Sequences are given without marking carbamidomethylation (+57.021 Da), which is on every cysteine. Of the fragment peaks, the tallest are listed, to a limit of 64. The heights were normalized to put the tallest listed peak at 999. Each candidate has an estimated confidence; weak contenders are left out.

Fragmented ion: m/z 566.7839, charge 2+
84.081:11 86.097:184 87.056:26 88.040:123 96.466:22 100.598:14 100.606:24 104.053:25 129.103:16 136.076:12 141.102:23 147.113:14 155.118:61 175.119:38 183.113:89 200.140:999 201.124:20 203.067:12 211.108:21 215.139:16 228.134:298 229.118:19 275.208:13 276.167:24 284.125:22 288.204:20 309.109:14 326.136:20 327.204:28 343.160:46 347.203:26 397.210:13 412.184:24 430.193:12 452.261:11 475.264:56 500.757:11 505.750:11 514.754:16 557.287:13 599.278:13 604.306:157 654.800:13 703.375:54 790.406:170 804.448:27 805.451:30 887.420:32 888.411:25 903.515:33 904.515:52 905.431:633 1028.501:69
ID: NIDSVEQATR, high
Mods: none
Molecular formula: C45H77N15O19
Calculated monoisotopic mass: 1131.5520 Da
Matched intensity: 81%
Bond coverage: 8 of 9
Precursor neutral mass: 1131.553 Da
Matched peaks: 200.140: a2, 905.431: y8, 228.134: b2, 86.097: imm. L/I, 790.406: y7, 604.306: y5, 88.040: imm. D, 475.264: y4, 703.375: y6, 343.160: b3, 175.119: y1, 887.420: y8-H2O, 87.056: a1, 347.203: y3, 888.411: y8-NH3, 276.167: y2, 412.184: b4-H2O, 211.108: b2-NH3, 326.136: b3-NH3, 201.124: int. ID-CO, 229.118: int. ID, 430.193: b4, 203.067: int. DS, 500.757: y9-H2O^2

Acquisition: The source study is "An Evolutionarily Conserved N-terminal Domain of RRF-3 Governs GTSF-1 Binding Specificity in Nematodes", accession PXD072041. The study's record names Caenorhabditis briggsae and Pristionchus pacificus. Protein cleavage by trypsin. Data were collected with HCD fragmentation on Q Exactive Plus.